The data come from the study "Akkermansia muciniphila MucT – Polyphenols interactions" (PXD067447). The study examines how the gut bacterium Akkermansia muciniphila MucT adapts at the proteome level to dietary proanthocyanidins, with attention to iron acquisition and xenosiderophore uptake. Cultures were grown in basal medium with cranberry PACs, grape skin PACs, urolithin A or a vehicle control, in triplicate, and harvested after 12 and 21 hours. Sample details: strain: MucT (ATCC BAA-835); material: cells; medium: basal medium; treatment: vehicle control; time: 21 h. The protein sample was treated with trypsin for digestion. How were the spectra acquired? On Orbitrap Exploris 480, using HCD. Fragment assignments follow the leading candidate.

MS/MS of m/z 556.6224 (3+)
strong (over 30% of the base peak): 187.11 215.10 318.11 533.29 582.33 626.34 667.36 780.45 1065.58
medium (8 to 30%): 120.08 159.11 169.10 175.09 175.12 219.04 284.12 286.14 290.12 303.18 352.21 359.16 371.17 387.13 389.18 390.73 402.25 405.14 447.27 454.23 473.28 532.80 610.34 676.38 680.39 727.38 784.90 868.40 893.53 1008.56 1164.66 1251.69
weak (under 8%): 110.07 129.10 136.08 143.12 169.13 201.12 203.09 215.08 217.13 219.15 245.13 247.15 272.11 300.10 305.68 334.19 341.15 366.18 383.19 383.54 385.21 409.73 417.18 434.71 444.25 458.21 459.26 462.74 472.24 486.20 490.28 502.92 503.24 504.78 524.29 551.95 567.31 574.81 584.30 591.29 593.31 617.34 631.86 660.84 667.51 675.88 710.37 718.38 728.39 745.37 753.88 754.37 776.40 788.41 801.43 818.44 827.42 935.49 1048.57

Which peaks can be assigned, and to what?
H immonium	110.07
int. CV-CO	175.09
y1	175.12
a2	187.11
int. CV	203.09
b2	215.10
int. DC	219.04
int. GDL	286.14
a3	290.12
b3-H2O	300.10
y2	303.18
y5²⁺	305.68
b3	318.11
y6²⁺	334.19
int. SVGD	359.16
int. VGDL	385.21
a4	389.18
y7²⁺	390.73
y3	402.25
int. DCVS	405.14
b4	417.18
y8²⁺	447.27
y4	473.28
b5-H2O	486.20
y9²⁺	504.78
y10-H2O²⁺	524.29
y10²⁺	533.29
y5-NH3	593.31
y5	610.34
y12-H2O²⁺	617.34
y12²⁺	626.34
y6	667.36
y13²⁺	675.88
y13²⁺ iso1	676.38
y14-H2O²⁺	718.38
y14²⁺	727.38
y7	780.45
y15²⁺	784.90
y8	893.53
y9	1008.56
y10	1065.58
y11	1164.66
y12	1251.69

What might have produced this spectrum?
VDCVSVGDLLGHAVQR
Confidence in the match: high

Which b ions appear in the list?
b2, b3 and b4.